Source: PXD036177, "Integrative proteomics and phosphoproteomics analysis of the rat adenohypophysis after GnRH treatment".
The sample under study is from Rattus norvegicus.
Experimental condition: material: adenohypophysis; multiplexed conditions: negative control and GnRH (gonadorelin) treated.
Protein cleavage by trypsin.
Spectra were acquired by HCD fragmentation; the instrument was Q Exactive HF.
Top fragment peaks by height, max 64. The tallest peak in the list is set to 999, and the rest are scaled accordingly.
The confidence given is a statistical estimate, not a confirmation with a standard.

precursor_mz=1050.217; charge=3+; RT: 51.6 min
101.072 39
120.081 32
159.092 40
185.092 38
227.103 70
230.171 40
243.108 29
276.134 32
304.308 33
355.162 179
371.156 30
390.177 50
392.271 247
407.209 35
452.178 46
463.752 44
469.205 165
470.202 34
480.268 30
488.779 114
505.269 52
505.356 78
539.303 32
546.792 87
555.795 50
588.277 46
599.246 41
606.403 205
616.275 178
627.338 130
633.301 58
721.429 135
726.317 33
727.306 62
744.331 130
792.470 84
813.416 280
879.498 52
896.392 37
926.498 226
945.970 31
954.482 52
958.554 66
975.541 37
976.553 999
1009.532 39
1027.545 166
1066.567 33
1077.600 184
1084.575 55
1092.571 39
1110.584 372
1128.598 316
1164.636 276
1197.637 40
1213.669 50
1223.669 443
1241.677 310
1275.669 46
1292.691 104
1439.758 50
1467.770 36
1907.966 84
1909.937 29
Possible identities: not identified
Observed mass: 3147.629 Da